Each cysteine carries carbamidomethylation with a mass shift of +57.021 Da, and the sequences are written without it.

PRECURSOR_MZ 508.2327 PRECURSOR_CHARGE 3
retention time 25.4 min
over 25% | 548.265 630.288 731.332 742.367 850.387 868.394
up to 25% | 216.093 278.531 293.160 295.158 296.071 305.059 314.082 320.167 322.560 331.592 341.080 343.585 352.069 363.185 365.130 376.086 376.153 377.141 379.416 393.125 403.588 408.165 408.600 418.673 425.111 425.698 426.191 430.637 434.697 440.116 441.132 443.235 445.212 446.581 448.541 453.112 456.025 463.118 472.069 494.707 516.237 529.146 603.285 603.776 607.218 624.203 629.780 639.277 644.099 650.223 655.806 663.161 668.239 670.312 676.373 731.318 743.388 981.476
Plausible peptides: {"DPSQNIHTEYYR": "99%"}
Mods: none
Elemental formula: C66H95N19O23
Intensity explained: 37%
Source protein: Phosphoglucomutase 2 (PGM2, A0A674CF98)
Position in protein: 219-230
Measured neutral mass: 1521.676 Da
Order not shown by the fragments: D1-P2, S3-Q4, E9-R12
Explained peaks: 425.698 -> y6-H2O 2+, 426.191 -> y6-NH3 2+, 434.697 -> y6 2+, 548.265 -> y8 2+, 603.285 -> y9-H2O 2+, 603.776 -> y9-NH3 2+, 630.288 -> y4, 655.806 -> y10 2+, 731.332 -> y5, 850.387 -> y6-H2O, 868.394 -> y6, 981.476 -> y7

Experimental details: The proteins had been digested by trypsin. Data were collected on timsTOF Pro.